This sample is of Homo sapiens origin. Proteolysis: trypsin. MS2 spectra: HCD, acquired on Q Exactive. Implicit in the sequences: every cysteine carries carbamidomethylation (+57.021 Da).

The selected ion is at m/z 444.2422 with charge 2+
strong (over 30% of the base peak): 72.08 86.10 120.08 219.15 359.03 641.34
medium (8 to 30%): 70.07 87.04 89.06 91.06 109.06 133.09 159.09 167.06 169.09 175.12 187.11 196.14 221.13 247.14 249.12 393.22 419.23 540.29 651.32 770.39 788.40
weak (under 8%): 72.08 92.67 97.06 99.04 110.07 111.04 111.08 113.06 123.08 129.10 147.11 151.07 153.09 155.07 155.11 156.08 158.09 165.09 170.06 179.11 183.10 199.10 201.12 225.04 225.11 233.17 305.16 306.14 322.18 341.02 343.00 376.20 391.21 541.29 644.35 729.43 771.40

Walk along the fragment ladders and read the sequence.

For precursor m/z 444.2422 and charge 2+: neutral mass 886.470 Da.

y ladder, starting at 19.018 for water plus a proton, read from the C-terminus:
y1 175.12: +156.10 = R
y2 322.18: +147.06 = F
y3 393.22: +71.04 = A
y4 540.29: +147.07 = F
y5 641.34: +101.05 = T
y6 788.40: +147.06 = F
Step from the final y ion to the whole peptide (MH+): 99.08 = V

The matching peptide is VFTFAFR; 886.470 Da is its calculated mass.

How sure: 99%
Fragment ions:
72.08 immonium V
120.08 immonium F
158.09 y1-NH3
175.12 y1
219.15 a2
247.14 b2
305.16 y2-NH3
322.18 y2
376.20 y3-NH3
393.22 y3
540.29 y4
641.34 y5
770.39 y6-H2O
788.40 y6